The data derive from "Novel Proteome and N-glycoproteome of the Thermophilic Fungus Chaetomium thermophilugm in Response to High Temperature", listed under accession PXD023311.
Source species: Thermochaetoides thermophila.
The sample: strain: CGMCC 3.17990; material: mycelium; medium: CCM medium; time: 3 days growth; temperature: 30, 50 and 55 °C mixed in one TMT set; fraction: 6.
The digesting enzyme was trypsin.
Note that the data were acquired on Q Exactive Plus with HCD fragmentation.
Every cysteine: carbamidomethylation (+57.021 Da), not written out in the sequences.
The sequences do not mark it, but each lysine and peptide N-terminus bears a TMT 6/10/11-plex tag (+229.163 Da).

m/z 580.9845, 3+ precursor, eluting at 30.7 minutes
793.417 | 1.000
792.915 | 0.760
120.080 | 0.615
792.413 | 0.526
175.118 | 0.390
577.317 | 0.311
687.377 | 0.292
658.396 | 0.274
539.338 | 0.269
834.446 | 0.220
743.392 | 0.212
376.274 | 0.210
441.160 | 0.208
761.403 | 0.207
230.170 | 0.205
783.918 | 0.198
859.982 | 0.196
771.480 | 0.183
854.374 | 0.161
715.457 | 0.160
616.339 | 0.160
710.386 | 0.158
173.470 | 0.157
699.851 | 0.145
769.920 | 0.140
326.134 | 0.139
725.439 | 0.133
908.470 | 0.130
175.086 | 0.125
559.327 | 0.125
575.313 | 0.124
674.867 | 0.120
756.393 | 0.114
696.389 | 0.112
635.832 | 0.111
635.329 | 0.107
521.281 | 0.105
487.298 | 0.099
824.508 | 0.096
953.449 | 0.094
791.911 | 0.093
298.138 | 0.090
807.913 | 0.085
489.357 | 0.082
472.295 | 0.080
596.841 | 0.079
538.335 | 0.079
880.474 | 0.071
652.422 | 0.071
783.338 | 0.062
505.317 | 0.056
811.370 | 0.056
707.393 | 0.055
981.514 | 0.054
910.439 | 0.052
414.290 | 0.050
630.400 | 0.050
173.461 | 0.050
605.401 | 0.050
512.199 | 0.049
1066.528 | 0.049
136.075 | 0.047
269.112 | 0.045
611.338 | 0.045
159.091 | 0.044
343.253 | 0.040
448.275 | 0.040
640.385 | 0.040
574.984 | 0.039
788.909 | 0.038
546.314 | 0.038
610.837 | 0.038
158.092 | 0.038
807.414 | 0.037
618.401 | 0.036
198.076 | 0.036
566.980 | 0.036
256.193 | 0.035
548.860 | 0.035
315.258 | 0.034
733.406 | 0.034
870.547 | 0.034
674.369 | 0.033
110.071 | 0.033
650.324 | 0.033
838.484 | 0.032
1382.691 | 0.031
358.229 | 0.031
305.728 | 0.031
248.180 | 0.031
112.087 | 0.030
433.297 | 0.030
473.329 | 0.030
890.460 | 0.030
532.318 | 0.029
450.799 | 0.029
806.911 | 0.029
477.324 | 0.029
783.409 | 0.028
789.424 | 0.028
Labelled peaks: immonium F at 120.080, y1 at 175.118, b4 at 658.396, tag ion at 230.170, b5 at 771.480, y7-17 at 854.374, y12^2 at 699.851, b3 at 559.327, p-17^3 at 575.313, y11^2 M+1 at 635.832, y11^2 at 635.329, y4 at 521.281, y8-17 at 953.449, b2 at 472.295, y6-17 at 783.338, a4 at 630.400, y9-17 at 1066.528, b1 at 343.253, b4-18 at 640.385, p-18^3 at 574.984, y1-17 at 158.092, a1 at 315.258, b6 at 870.547, immonium R-17 at 112.087
Possible sequences:
  LESVIVAQEQAFR and a sodium ion in place of a proton (+21.982 Da), position not fixed by the fragments - 90%
From protein: MICOS complex subunit MIC60 (CTHT_0073820, G0SHY5); Location: 401-413; Measured neutral mass: 1739.932 Da